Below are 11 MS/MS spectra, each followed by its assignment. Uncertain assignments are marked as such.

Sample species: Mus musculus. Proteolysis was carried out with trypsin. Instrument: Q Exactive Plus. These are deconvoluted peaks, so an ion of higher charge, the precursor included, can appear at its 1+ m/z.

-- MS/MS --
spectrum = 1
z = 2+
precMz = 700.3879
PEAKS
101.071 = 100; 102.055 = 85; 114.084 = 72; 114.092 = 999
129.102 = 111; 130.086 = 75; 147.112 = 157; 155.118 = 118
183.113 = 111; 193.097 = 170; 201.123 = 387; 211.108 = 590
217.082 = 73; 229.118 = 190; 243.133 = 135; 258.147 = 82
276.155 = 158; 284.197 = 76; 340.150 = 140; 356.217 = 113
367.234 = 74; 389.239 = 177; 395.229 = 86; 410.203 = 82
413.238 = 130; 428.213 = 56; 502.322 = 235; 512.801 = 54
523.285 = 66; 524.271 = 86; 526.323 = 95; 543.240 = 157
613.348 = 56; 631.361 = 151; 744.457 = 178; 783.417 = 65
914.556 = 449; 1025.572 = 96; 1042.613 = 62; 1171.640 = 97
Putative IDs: {"(ac)-VSEQGLIEILEK": 0.90}
Modifications: acetylation on the N-terminus
Chemical formula: C62H106N14O22
Theoretical neutral mass: 1398.7606 Da
Precursor mass error: +0.5 ppm
Matched intensity: 81%
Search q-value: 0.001
Organism: Mus musculus
Residues whose order the peaks leave open: V1-S2
Peak labels: 101.071 (immonium Q), 102.055 (immonium E), 114.092 (a1), 129.102 (y1-H2O), 130.086 (y1-NH3), 147.112 (y1), 201.123 (a2), 211.108 (b2-H2O), 217.082 (SE internal), 229.118 (b2), 243.133 (IE internal), 258.147 (y2-H2O), 276.155 (y2), 284.197 (GLI internal), 340.150 (b3-H2O), 356.217 (LIE internal), 389.239 (y3), 413.238 (GLIE internal), 428.213 (EQGL internal), 502.322 (y4), 512.801 (y9-H2O++), 543.240 (b5), 613.348 (y5-H2O), 631.361 (y5), 744.457 (y6), 914.556 (y8), 1042.613 (y9)

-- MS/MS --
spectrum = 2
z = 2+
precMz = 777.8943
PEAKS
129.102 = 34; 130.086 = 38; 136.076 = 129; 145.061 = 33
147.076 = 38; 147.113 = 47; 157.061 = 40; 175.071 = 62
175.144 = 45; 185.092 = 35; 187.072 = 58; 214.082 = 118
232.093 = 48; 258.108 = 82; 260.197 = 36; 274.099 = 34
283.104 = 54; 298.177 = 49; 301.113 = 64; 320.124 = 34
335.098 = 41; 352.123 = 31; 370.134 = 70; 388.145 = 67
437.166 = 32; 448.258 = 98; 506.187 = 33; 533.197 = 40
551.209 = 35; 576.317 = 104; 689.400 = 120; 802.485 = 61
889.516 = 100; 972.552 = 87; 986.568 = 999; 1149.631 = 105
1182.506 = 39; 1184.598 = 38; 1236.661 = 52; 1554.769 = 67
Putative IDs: {"DAALMVTNDGATILK and a sodium ion in place of a proton (+21.982 Da), position not fixed by the fragments": 0.40}
Peak labels: 129.102 (y1-H2O), 130.086 (y1-NH3), 147.113 (y1), 187.072 (b2), 258.108 (b3), 260.197 (y2), 1182.506 (b12), 1184.598 (y11)

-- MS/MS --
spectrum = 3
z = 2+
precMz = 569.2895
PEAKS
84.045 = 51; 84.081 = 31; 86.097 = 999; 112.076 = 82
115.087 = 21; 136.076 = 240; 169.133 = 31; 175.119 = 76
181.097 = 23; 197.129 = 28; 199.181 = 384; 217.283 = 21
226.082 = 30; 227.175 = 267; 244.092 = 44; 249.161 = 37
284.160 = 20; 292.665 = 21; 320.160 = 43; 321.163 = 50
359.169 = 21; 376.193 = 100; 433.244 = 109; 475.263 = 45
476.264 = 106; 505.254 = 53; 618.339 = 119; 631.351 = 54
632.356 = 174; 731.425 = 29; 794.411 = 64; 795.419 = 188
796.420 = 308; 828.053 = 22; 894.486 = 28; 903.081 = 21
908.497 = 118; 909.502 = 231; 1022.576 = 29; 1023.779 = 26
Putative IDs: {"ENYLIQMAR": 0.85}
Modifications: none
Chemical formula: C49H80N14O15S
Theoretical neutral mass: 1136.5648 Da
Precursor mass error: -0.3 ppm
Matched intensity: 38%
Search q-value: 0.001
Organism: Mus musculus
Residues whose order the peaks leave open: E1-N2, Q6-A8
Peak labels: 84.045 (immonium E-H2O), 86.097 (immonium L/I), 136.076 (immonium Y), 175.119 (y1), 226.082 (b2-H2O), 244.092 (b2), 505.254 (y4), 618.339 (y5), 731.425 (y6), 894.486 (y7)

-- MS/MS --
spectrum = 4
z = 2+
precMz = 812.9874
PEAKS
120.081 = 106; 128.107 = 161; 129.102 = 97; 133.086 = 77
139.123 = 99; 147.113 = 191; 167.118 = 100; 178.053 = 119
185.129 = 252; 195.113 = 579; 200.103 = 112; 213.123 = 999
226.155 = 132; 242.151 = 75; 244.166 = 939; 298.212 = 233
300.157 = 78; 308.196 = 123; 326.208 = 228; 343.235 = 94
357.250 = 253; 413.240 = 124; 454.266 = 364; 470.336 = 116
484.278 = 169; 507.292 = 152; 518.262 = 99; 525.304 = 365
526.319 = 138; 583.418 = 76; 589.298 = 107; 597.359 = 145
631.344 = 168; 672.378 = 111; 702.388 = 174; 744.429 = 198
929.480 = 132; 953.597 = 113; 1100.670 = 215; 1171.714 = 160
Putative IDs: {"(ac)-LGIQAFADALLIIPK": 0.90}
Modifications: acetylation on the N-terminus
Chemical formula: C78H129N17O20
Theoretical neutral mass: 1623.9600 Da
Precursor mass error: +0.2 ppm
Matched intensity: 79%
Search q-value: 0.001
Organism: Mus musculus
Residues whose order the peaks leave open: L1-G2, A7-A9
Peak labels: 120.081 (immonium F), 128.107 (a1), 129.102 (y1-H2O), 147.113 (y1), 185.129 (a2), 195.113 (b2-H2O), 200.103 (QA internal), 213.123 (b2), 226.155 (y2-H2O), 242.151 (IQ internal), 244.166 (y2), 298.212 (a3), 300.157 (DAL internal), 308.196 (b3-H2O), 326.208 (b3), 357.250 (y3), 413.240 (DALL internal), 454.266 (b4), 470.336 (y4), 507.292 (b5-H2O), 525.304 (b5), 583.418 (y5), 672.378 (b6), 929.480 (b9), 953.597 (y9), 1100.670 (y10), 1171.714 (y11)

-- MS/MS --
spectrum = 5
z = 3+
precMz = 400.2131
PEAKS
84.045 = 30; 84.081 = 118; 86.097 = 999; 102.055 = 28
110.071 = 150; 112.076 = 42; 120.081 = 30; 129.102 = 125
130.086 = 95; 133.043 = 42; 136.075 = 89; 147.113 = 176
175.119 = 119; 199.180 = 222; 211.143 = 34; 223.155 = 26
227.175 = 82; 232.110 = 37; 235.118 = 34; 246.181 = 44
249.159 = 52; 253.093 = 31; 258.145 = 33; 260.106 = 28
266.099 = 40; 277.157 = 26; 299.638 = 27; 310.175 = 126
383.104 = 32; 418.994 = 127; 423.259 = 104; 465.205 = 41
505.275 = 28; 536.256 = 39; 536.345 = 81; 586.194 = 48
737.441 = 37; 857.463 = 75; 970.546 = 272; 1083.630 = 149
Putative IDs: {"(cam)-SLHDALC(cam)VVK": 0.30}
Peak labels: 84.081 (immonium K-NH3), 86.097 (immonium L/I), 110.071 (immonium H), 129.102 (y1-H2O), 130.086 (y1-NH3), 133.043 (immonium C(cam)), 147.113 (y1), 246.181 (y2), 258.145 (b2), 505.275 (y4)

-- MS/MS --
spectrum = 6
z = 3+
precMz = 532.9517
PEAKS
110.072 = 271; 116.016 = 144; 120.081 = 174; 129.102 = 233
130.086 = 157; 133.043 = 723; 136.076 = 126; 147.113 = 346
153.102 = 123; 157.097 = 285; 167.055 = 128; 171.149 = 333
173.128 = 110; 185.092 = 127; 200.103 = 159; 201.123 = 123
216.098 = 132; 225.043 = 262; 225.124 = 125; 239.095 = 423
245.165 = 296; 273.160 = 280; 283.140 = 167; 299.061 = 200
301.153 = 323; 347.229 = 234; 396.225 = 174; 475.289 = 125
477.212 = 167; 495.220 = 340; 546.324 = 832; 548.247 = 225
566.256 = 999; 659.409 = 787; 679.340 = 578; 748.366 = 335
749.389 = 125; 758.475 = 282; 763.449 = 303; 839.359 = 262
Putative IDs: {"(ac)-SLHDALC(cam)VLAQTVK": 0.85}
Modifications: acetylation on the N-terminus and carbamidomethylation on C7
Chemical formula: C69H117N19O22S
Theoretical neutral mass: 1595.8341 Da
Precursor mass error: -0.5 ppm
Matched intensity: 63%
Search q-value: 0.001
Organism: Mus musculus
Residues whose order the peaks leave open: S1-D4, T12-V13
Peak labels: 110.072 (immonium H), 129.102 (y1-H2O), 130.086 (y1-NH3), 133.043 (immonium C(cam)), 147.113 (y1), 173.128 (TV-CO internal), 200.103 (AQ internal), 201.123 (TV internal), 225.124 (b2-H2O), 283.140 (AQT-H2O internal), 301.153 (AQT internal), 347.229 (y3), 475.289 (y4), 477.212 (b4-H2O), 495.220 (b4), 546.324 (y5), 548.247 (b5-H2O), 566.256 (b5), 659.409 (y6), 679.340 (b6), 758.475 (y7)

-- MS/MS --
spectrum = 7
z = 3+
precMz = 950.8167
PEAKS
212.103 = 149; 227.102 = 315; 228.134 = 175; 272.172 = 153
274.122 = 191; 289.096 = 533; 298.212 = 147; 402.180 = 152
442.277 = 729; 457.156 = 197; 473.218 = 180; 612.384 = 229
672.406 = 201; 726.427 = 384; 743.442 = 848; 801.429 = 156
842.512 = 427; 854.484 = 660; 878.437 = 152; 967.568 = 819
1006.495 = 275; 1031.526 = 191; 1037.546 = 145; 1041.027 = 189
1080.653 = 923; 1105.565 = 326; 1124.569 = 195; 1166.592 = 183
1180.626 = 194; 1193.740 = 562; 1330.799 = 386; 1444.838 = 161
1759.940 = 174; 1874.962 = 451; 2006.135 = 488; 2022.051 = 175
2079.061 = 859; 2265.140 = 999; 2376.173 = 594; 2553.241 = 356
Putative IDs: {"LAIC(cam)QWGFDDEANHLLLQNGLPAVR": 0.99}
Modifications: carbamidomethylation on C4
Chemical formula: C127H196N36O37S
Theoretical neutral mass: 2849.4283 Da
Precursor mass error: -0.0 ppm
Matched intensity: 69%
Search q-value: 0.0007
Organism: Mus musculus
Residues whose order the peaks leave open: L1-I3, C4-Q5, D10-A12, G20-L21, P22-R25
Peak labels: 274.122 (IC(cam) internal), 289.096 (C(cam)Q internal), 298.212 (b3), 402.180 (IC(cam)Q internal), 442.277 (y4), 473.218 (AIC(cam)Q internal), 612.384 (y6), 726.427 (y7), 854.484 (y8), 967.568 (y9), 1031.526 (y19-NH3++), 1080.653 (y10), 1124.569 (y20-NH3++), 1193.740 (y11), 1330.799 (y12), 1444.838 (y13), 1759.940 (y16), 1874.962 (y17), 2022.051 (y18), 2079.061 (y19), 2265.140 (y20), 2376.173 (y21-NH3), 2553.241 (y22)

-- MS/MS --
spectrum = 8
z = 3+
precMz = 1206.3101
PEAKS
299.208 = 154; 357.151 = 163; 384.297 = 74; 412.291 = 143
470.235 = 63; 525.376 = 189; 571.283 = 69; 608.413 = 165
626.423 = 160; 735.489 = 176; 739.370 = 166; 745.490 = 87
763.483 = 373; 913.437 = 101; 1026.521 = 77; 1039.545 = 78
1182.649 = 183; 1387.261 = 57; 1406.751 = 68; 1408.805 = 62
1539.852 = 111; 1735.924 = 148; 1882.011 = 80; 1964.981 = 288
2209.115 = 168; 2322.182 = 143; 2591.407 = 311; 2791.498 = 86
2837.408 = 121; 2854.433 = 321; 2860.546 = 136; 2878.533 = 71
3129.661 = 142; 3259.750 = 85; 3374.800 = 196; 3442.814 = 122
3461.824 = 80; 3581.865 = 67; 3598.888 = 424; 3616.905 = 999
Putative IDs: {"RPNVELC(cam)RDVPQFRLVNEVFTIDDTLQTLK at M+1": 0.25, "RPN(deam)VELC(cam)RDVPQFRLVNEVFTIDDTLQTLK": 0.10}
Either deamidation, or the instrument picked a heavier isotope.
Peak labels (top candidate): 1735.924 (y15), 2322.182 (b19), 2591.407 (y22), 3442.814 (y29-NH3)

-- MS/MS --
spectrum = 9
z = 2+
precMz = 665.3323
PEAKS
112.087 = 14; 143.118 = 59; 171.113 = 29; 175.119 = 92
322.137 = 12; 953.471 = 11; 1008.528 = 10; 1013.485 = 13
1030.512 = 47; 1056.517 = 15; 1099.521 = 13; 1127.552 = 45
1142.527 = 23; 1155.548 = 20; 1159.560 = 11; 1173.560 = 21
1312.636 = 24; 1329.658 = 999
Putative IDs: {"AVENYLIQMAR, carrying a sodium ion in place of a proton (+21.982 Da) at an undetermined site": 0.40}
Peak labels: 112.087 (immonium R-NH3), 143.118 (a2), 171.113 (b2), 175.119 (y1), 322.137 (b3), 953.471 (b8), 1008.528 (y8), 1127.552 (a10), 1142.527 (y9-NH3), 1155.548 (b10), 1159.560 (y9), 1329.658 (p)

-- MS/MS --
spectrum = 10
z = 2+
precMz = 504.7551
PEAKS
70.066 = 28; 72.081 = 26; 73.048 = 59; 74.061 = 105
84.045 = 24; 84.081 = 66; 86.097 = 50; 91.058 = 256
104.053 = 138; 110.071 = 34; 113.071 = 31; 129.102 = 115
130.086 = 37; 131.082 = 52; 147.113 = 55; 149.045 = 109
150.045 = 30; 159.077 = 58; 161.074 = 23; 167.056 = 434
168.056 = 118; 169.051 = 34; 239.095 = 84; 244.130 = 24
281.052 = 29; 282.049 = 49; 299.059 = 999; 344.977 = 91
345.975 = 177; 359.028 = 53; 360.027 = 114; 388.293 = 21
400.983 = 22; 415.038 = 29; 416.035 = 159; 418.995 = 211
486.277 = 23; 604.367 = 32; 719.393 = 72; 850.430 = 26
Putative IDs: {"TGMDTDKIK": 0.90}
Modifications: none
Chemical formula: C41H73N11O16S
Theoretical neutral mass: 1007.4957 Da
Precursor mass error: -0.1 ppm
Matched intensity: 20%
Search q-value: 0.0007
Organism: Mus musculus
Residues whose order the peaks leave open: T1-G2, T5-D6, K7-I8
Peak labels: 74.061 (a1), 84.081 (immonium K-NH3), 86.097 (immonium L/I), 104.053 (immonium M), 129.102 (y1-H2O), 130.086 (y1-NH3), 131.082 (a2), 147.113 (y1), 159.077 (b2), 388.293 (y3), 604.367 (y5), 719.393 (y6), 850.430 (y7)

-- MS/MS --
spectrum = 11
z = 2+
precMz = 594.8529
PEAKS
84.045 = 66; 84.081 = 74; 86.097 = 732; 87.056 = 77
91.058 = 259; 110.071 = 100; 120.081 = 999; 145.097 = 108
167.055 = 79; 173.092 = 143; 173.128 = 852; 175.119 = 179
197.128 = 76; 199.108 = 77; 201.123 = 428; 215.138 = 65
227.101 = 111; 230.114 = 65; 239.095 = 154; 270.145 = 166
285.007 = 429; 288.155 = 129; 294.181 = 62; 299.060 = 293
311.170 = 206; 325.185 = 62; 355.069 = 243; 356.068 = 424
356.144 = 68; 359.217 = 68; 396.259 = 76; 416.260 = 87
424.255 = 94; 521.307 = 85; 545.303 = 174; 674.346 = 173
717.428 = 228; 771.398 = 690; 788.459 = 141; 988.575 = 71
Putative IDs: {"SLSLAPVNIFK": 0.99}
Modifications: none
Chemical formula: C56H93N13O15
Theoretical neutral mass: 1187.6914 Da
Precursor mass error: -0.1 ppm
Matched intensity: 52%
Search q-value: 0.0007
Organism: Mus musculus
Residues whose order the peaks leave open: S1-L2, P6-V7, N8-I9, F10-K11
Peak labels: 84.081 (immonium K-NH3), 86.097 (immonium L/I), 87.056 (immonium N), 120.081 (immonium F), 173.128 (a2), 197.128 (PV internal), 201.123 (b2), 270.145 (b3-H2O), 288.155 (b3), 294.181 (y2), 311.170 (PVN internal), 359.217 (y6++), 424.255 (PVNI internal), 521.307 (y4), 717.428 (y6), 788.459 (y7), 988.575 (y9)